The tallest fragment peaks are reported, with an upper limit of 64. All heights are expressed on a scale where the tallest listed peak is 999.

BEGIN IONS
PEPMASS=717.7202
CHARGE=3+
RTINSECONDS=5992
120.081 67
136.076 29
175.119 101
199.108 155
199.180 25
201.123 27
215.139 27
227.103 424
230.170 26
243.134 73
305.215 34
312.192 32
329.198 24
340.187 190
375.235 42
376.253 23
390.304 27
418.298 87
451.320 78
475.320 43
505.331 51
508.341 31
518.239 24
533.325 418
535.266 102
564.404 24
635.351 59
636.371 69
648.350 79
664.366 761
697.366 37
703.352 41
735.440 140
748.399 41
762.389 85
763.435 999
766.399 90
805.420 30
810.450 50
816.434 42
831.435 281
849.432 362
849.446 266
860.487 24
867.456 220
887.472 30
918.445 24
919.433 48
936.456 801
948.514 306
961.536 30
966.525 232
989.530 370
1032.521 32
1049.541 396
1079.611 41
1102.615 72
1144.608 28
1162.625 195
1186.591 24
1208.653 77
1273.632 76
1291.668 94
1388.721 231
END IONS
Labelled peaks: y1 = 175.12, y3 = 375.24, y4 = 535.27, y5 = 648.35, y6 = 762.39, y7 = 849.43, y8 = 936.46, y9 = 1049.54, y10 = 1162.63, y11 = 1291.67, y12 = 1388.72, b1 = 418.30, b2 = 533.33, b3 = 664.37, b4 = 763.44, b5 = 860.49, b6 = 989.53, b7 = 1102.62, y4-NH3 = 518.24, y8-H2O = 918.45, y8-NH3 = 919.43, y9-NH3 = 1032.52, y10-H2O = 1144.61, a1 = 390.30, a2 = 505.33, a3 = 636.37, a4 = 735.44, a6 = 961.54, int. PE-CO = 199.11, int. LS = 201.12, int. EL-CO = 215.14, int. PE = 227.10, int. EL = 243.13, int. PEL = 340.19, intact tag = 305.22
Top candidate: (tmtpro)-IDMVPELLSSNLC(cam)SLR
Estimated confidence: 0.99
Alternatives: none close
Formula: C86[13C]7H160N22[15N]2O29S2
Precursor error: -0.6 ppm
Explained intensity: 74%
Bond coverage: 14 of 15
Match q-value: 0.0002
Source protein: DIS3 homolog, exosome endoribonuclease and 3'-5' exoribonuclease (Dis3, F7EPZ4)
Residues: 605-620
Measured neutral mass: 2150.139 Da
Order not shown by the fragments: S14-L15

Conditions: Biological source: Rattus norvegicus. Recorded for this sample: material: hippocampus; time: young adult (8 weeks old at start); tmt mix: ethanol gavage and water gavage rats; fraction: 13. Protein digestion was performed with trypsin. Source instrument: Q Exactive HF.